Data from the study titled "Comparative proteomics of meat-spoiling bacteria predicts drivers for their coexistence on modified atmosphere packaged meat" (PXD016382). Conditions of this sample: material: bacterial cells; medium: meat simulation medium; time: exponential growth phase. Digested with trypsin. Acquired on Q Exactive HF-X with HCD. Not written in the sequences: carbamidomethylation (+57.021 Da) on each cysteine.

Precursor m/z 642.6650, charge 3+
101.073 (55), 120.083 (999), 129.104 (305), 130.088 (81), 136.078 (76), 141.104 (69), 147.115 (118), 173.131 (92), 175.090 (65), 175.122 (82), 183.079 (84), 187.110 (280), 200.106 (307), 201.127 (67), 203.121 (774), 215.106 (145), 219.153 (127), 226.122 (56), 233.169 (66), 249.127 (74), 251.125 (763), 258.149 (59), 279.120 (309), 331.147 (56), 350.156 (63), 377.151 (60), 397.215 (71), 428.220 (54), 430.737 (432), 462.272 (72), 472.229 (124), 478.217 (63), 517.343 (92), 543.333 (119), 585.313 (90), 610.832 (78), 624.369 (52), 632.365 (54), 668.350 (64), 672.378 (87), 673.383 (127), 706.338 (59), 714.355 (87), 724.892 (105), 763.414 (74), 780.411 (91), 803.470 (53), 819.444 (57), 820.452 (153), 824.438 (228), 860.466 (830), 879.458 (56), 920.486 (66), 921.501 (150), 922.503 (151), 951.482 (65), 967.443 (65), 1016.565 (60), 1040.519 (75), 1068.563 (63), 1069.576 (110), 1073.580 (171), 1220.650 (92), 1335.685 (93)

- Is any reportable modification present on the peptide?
  None to report.

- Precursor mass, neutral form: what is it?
  The expression (m/z − 1.00728) × 3 evaluates to 1924.973 Da.

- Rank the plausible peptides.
  FMAQIDFGGVPMDKIEK (99%)

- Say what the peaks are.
  - immonium Q, 101.073
- immonium F, 120.083
- y1-H2O, 129.104
- y1-NH3, 130.088
- y1, 147.115
- internal AQ, 200.106
- a2, 251.125
- y2-H2O, 258.149
- b2, 279.120
- internal MAQ, 331.147
- b3, 350.156
- internal DFGG, 377.151
- internal AQID, 428.220
- y7++, 430.737
- internal PMDK, 472.229
- b4, 478.217
- y4, 517.343
- internal PMDKI, 585.313
- y11++, 610.832
- y5, 632.365
- y12++, 668.350
- b6, 706.338
- internal PMDKIE, 714.355
- y13++, 724.892
- y6, 763.414
- y14-NH3++, 780.411
- y15++, 824.438
- y7, 860.466
- b9, 967.443
- y9, 1016.565
- y10, 1073.580
- y11, 1220.650
- y12, 1335.685

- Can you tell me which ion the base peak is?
  The ion immonium F gives the peak at m/z 120.083; it corresponds to the immonium ion of phenylalanine.

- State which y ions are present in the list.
  y1, y4, y5, y6, y7, y9, y10, y11, y12, y13 and y15.